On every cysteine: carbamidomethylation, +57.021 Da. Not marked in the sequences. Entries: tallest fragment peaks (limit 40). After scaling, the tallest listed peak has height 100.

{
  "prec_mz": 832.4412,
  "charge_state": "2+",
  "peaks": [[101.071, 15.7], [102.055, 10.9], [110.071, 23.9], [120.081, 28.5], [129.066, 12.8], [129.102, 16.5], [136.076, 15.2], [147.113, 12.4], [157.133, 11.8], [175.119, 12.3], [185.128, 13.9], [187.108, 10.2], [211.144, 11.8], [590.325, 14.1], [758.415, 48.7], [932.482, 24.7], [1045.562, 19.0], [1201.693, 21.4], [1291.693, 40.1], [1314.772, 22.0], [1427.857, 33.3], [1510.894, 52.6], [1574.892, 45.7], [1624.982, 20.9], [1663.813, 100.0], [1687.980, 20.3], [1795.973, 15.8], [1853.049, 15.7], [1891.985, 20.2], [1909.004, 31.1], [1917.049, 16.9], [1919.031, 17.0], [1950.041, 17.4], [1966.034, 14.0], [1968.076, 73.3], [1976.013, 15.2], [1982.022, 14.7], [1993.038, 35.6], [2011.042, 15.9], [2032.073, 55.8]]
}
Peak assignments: 147.113 (y1 +K), 1291.693 (y10), 185.128 (b2 +AL), 129.102 (y1-H2O), 157.133 (a2), 102.055 (immonium E), 136.076 (immonium Y)
Best hit: ALTSPLEIETLYWK (35%); else TLGLRSGASASMRNSR (20%); else other (45%)

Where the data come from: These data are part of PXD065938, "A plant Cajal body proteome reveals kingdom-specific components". Material from Nicotiana benthamiana was analysed. Sample details: material: leaf nuclear fractions and isolated Cajal bodies; extract: fluorescence-activated sorted nuclei and particles, crosslink reversed; method: label-free, Orbitrap Exploris 480, top20 HCD; pooled peak list. The proteins underwent trypsin digestion. Processing: isotope clusters collapsed and converted to charge 1; other peaks left as measured.